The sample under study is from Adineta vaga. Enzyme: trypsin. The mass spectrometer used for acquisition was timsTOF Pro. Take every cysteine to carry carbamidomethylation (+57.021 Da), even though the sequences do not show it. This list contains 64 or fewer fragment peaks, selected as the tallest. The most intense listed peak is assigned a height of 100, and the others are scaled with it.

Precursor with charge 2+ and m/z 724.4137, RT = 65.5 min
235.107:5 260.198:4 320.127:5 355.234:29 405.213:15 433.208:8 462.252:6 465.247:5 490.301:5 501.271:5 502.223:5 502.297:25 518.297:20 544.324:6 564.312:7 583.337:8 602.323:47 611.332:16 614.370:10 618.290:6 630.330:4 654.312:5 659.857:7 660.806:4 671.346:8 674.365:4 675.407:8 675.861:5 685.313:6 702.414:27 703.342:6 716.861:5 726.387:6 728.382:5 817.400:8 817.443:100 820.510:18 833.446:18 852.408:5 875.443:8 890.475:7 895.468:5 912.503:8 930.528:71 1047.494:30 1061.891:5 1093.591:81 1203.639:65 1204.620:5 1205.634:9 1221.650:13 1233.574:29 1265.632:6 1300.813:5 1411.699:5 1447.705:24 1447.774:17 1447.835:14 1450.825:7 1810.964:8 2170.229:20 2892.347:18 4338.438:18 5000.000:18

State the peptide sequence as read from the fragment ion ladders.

Neutral precursor mass: 1446.813 Da, from m/z 724.4137 at charge 2+.

Stepping through the y ions from the C-terminus, beginning from water plus a proton (19.018):
y2 260.198: +241.180 = a gap that could be K + L/I
y4 502.297: +242.099 = a gap that could be N + Q
y6 702.414: +200.117 = a gap that could be L/I + S, or T + V
y7 817.443: +115.029 = D
y8 930.528: +113.085 = L/I
y9 1093.591: +163.063 = Y
y10 1221.650: +128.059 = Q
MH+ - last y ion: 226.17 = a gap consistent with L/I + L/I

b series, N-terminal residue first, counted from a proton (1.007):
b 355.234: +354.227 = a stretch of undetermined residues
b 518.297: +163.063 = Y
b 833.446: +315.149 = a stretch of undetermined residues

From b 833.446, y 702.414 and the neutral mass: 87.03 = S
From b 833.446, y 502.297 and the neutral mass: 113.08 = L/I

These singly charged ions give only part of the sequence: {226.17}QYLDSL{242.099}{241.180}. Mass does not tell L from I, so L stands for either.

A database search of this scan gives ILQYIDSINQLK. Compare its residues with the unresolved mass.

226.17: IL, 226.168 by calculation
242.099: NQ, 242.102 by calculation
241.180: LK, 241.179 by calculation
The peptide's calculated mass is 1446.808 Da.

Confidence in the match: 99%
Assigned peaks: 260.198: y2, 355.234: b3, 405.213: LQY internal, 490.301: a4, 501.271: b4-NH3, 502.297: y4, 518.297: b4, 602.323: y10-H2O²⁺, 611.332: y10²⁺, 702.414: y6, 817.443: y7, 833.446: b7, 930.528: y8, 1093.591: y9, 1203.639: y10-H2O, 1204.620: y10-NH3, 1221.650: y10